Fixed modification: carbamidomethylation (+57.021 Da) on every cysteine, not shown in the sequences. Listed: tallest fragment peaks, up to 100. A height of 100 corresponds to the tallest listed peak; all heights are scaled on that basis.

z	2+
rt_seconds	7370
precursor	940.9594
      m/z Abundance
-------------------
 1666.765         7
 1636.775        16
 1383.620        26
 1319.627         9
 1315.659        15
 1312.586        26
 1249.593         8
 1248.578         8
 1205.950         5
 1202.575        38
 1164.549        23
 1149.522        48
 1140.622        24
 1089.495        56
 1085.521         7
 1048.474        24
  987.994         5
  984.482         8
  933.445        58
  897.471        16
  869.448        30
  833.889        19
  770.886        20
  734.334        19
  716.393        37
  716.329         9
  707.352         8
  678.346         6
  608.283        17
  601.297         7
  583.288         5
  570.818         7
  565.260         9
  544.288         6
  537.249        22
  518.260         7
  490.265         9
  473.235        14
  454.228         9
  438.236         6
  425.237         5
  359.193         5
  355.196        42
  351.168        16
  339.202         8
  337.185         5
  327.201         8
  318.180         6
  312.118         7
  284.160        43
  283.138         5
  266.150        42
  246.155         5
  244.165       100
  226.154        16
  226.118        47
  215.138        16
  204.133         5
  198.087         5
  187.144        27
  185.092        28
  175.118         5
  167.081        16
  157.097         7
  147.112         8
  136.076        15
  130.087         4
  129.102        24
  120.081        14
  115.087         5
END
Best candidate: TIPSVAYTDPEVAWM[Oxidation]GK (99%)
PTMs: oxidation on M15 | Formula: C85H129N19O27S | Intensity explained: 47% | Cleavages seen: 12 of 16 | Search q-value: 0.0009 | Precursor neutral mass: 1879.904 Da | Stretches of unproven order: T1-I2, P3-V5, P10-E11
Fragment matches: [(933.45, "y8"), (1149.52, "y10"), (284.16, "int. PSV"), (355.20, "int. PSVA"), (266.15, "int. PSV-18"), (869.45, "y8-64"), (187.14, "a2"), (1312.59, "y11"), (1383.62, "y12"), (1048.47, "y9"), (129.10, "y1-18"), (537.25, "y4"), (833.89, "y15^2"), (608.28, "y5"), (215.14, "b2"), (351.17, "y3"), (136.08, "Imm-Y"), (1319.63, "y12-64"), (984.48, "y9-64"), (707.35, "y6"), (1248.58, "y11-64"), (147.11, "y1"), (518.26, "int. PSVAY"), (1666.77, "y15"), (1085.52, "y10-64"), (544.29, "y5-64"), (204.13, "y2"), (583.29, "int. PEVAW"), (130.09, "y1-17")]

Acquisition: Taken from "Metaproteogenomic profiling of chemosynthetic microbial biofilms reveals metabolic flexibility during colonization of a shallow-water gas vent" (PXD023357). Cleaved with trypsin.